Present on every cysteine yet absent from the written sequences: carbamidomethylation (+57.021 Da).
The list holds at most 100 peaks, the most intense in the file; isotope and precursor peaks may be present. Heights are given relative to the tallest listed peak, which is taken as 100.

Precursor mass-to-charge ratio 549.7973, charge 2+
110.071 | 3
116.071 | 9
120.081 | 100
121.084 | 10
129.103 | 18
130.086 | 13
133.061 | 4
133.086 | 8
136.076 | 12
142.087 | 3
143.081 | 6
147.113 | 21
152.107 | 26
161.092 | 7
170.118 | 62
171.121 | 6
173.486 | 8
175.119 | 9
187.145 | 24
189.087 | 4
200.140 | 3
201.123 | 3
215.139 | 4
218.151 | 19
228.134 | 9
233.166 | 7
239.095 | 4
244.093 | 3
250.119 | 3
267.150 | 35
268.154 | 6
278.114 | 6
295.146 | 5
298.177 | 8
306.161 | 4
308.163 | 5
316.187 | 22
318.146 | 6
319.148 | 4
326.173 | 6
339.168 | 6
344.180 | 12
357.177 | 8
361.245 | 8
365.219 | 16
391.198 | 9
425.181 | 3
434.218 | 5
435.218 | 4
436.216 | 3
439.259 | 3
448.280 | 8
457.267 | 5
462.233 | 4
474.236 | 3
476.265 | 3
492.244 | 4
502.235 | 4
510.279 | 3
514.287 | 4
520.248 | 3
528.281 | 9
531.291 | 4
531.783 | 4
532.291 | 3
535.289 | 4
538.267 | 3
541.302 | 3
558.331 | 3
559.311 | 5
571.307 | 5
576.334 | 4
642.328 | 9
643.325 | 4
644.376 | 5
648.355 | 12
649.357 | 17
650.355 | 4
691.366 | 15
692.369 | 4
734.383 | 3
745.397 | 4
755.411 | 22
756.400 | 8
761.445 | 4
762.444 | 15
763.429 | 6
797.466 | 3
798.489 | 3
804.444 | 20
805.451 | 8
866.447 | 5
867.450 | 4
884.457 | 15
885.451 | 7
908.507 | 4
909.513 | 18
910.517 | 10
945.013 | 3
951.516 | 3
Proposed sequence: K[+86.0368]ELNYFAK
Est. probability: 0.90
Other contenders: n/a
Mods: hydroxyisobutyrylation on K1
Precursor error: +3.9 ppm
Matched intensity: 43%
From protein: Phosphoglycerate kinase 1 (Pgk1, P09411)
Protein positions: 192-199
Observed mass: 1097.580 Da
Interpreted peaks: 120.081 [immonium F]; 121.084 [immonium F 13C]; 129.103 [y1-H2O+]; 130.086 [y1-NH3+]; 136.076 [immonium Y]; 147.113 [y1+]; 187.145 [a1+]; 200.140 [y2-H2O+]; 201.123 [y2-NH3+]; 218.151 [y2+]; 316.187 [a2+]; 326.173 [b2-H2O+]; 339.168 [int ELN-H2O]; 344.180 [b2+]; 357.177 [int ELN]; 365.219 [y3+]; 391.198 [int LNY]; 425.181 [int NYF]; 434.218 [y7-NH3++]; 439.259 [b3-H2O+]; 457.267 [b3+]; 528.281 [y4+]; 538.267 [int LNYF]; 571.307 [b4+]; 642.328 [y5+]; 734.383 [b5+]; 755.411 [y6+]; 866.447 [y7-H2O+]; 867.450 [y7-H2O+ 13C]; 884.457 [y7+]

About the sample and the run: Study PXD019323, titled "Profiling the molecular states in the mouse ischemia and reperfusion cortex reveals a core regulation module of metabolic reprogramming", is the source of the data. Origin (species): Mus musculus. The digest was prepared with trypsin. Recorded with HCD fragmentation (instrument: Q Exactive Plus).